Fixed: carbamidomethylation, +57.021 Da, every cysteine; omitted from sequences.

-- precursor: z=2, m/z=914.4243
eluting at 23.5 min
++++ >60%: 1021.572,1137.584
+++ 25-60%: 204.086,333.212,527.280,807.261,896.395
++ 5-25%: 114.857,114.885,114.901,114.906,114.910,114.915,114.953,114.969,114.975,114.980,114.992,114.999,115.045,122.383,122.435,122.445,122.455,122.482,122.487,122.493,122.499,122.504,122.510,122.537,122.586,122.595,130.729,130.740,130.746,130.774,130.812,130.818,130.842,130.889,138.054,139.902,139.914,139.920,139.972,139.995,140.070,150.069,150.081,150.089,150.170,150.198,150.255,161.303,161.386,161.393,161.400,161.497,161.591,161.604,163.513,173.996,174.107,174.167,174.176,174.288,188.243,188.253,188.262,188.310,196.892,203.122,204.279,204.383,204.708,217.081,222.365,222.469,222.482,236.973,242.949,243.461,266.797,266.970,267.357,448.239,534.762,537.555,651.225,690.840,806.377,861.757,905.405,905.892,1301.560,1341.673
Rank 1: SEGEDSSDPLQRPPEGK
Certainty: possible, 60%
Alternative assignments: something unlisted, possible, 40%
Measured neutral mass: 1826.834 Da
Annotated peaks: y(5) (527.280), y(9) (1021.572), y(15) 2+ (806.377), b(2) (217.081), b(8) (807.261), b(12) (1301.560), p-H2O 2+ (905.405)

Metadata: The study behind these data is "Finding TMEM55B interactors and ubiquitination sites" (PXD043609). Species: Homo sapiens. Sample details: strain: U2OS; material: cells; genotype: overexpression of TMEM55B-GFP; extract: GFP immunoprecipitation, gel bands. The protease used was trypsin. The measurements used Orbitrap Fusion Lumos as the mass spectrometer and HCD for fragmentation.